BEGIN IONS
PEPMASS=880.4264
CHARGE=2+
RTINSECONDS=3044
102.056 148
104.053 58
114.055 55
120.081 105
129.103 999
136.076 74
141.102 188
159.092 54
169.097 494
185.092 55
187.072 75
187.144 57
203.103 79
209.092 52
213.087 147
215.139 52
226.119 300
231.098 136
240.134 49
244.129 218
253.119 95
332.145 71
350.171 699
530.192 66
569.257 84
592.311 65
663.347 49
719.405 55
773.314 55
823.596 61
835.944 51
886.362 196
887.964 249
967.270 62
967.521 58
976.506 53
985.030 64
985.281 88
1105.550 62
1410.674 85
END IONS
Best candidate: TETLDTSSKGYQVPAY (probable)
Modifications: none | Error: +4.0 ppm | Bond coverage: 4 of 15 | Protein match: Synaptogyrin-3 (Syngr3, Q8R191) | Location: 214-229 | Species: Mus musculus
Assignments: 253.119 is y2, 350.171 is y3, 231.098 is b2, 332.145 is b3, 1410.674 is b13, 213.087 is b2-H2O, 203.103 is a2, 102.056 is Imm-E, 136.076 is Imm-Y

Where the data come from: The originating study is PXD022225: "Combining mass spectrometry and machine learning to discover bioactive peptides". The biological source of the sample is Mus musculus. Sample conditions: material: brain; strain: C57BL/KS; genotype: Lepr db/+; health: lean control; time: age 15 weeks. Was there a digestion step? No, the peptides were measured without protease treatment. Tandem mass spectra were obtained by HCD.